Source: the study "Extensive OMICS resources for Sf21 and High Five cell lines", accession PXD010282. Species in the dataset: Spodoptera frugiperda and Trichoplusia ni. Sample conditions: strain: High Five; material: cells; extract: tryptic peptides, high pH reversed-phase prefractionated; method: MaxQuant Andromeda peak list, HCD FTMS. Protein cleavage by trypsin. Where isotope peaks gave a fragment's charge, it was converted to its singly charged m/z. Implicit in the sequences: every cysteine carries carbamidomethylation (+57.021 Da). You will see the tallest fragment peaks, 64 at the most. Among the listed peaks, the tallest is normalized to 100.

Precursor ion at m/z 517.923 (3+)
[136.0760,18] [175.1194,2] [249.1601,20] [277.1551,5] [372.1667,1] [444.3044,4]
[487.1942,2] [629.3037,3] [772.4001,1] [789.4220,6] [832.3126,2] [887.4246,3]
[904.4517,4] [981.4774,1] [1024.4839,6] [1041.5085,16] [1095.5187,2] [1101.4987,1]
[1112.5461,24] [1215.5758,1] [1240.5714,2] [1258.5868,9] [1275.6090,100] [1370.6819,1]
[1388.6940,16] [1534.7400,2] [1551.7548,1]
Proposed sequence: YIYAHDETDRLR
Reliability: 99%
Theoretical neutral mass: 1550.7478 Da | Backbone bonds with an ion: 8 of 11 | Measured neutral mass: 1550.747 Da
Assignments: y10 at 1275.6090, y9 at 1112.5461, a2 at 249.1601, imm. Y at 136.0760, y8 at 1041.5085, y11 at 1388.6940, y10-NH3 at 1258.5868, y6 at 789.4220, y8-NH3 at 1024.4839, b2 at 277.1551, y7 at 904.4517, y3 at 444.3044, y7-NH3 at 887.4246, y10-H2O++ at 629.3037, y9-NH3 at 1095.5187, y1 at 175.1194, internal YAHD at 487.1942, internal YAH at 372.1667, prec at 1551.7548, y6-NH3 at 772.4001, y11-H2O at 1370.6819